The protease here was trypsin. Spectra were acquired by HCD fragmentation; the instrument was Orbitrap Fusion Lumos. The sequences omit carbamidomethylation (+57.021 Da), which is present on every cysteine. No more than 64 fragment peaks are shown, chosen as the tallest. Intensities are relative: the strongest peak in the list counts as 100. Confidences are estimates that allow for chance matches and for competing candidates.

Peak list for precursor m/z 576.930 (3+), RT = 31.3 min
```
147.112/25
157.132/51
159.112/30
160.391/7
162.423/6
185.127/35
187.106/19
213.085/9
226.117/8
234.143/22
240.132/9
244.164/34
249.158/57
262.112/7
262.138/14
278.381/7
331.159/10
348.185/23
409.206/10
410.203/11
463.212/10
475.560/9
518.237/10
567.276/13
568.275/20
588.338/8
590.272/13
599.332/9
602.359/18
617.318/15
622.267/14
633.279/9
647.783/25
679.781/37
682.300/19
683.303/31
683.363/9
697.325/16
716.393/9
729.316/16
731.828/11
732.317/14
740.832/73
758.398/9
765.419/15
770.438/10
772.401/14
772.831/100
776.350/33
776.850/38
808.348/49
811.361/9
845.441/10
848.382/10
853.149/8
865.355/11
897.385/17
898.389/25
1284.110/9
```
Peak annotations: 147.112 = y_1, 234.143 = y_2, 348.185 = y_3, 463.212 = y_4, 622.267 = y_10^2+, 679.781 = y_11^2+, 729.316 = y_12^2+, 772.831 = y_13^2+, 808.348 = y_14^2+, 185.127 = b_2, 331.159 = y_3-NH3, 633.279 = y_6-CH4SO, 590.272 = y_10-CH4SO^2+, 647.783 = y_11-CH4SO^2+, 740.832 = y_13-CH4SO^2+, 776.350 = y_14-CH4SO^2+, 682.300 = b_12-H2O^2+, 157.132 = a_2, 244.164 = a_3, 776.850 = y_14-CH4SO^2+ iso1
Peptide call: LASVDQFRDSM(ox)DNSK (high)
Intensity explained: 54%; Observed mass: 1727.768 Da